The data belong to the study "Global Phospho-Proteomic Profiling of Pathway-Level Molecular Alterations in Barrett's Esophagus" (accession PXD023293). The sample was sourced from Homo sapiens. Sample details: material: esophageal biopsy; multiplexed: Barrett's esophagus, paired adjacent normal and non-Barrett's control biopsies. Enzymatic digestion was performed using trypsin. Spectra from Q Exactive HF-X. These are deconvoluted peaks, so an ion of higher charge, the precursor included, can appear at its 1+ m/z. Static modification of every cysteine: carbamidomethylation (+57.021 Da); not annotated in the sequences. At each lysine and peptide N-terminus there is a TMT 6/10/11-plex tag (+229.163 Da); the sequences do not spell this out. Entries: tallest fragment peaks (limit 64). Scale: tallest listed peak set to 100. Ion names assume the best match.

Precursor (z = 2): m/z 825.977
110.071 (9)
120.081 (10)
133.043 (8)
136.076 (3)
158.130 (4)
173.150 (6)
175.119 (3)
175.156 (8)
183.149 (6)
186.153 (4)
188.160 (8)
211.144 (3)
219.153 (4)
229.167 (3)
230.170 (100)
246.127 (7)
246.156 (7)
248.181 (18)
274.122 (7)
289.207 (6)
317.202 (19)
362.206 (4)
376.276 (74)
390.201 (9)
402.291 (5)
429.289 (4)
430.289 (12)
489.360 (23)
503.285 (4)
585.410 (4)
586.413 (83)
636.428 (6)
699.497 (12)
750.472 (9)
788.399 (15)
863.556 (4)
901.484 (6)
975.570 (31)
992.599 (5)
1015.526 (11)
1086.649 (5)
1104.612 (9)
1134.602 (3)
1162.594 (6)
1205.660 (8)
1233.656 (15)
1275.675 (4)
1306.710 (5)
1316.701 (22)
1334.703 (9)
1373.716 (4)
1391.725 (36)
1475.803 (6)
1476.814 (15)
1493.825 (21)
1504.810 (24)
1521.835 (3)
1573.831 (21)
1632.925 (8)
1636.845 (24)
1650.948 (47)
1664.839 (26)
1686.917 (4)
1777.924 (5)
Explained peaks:
immonium F 120.08
whole tag 230.17
a_1+ 289.21
b_1+ 317.20
y_1+ 376.28
a_2+ 402.29
b_2+ 430.29
y_2+ 489.36
y_3+ 636.43
y_4+ 750.47
b_5+ 788.40
y_5+ 863.56
b_6+ 901.48
y_6-NH3+ 975.57
y_6+ 992.60
b_7+ 1015.53
a_8+ 1134.60
b_8+ 1162.59
b_9+ 1275.68
p+ 1650.95
Interpretation: SLNDEINFLK (confidence 99%)
Modifications: only the fixed ones
Share of listed intensity explained: 44%
Cleavages seen: 8 of 9
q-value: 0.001
Species: Homo sapiens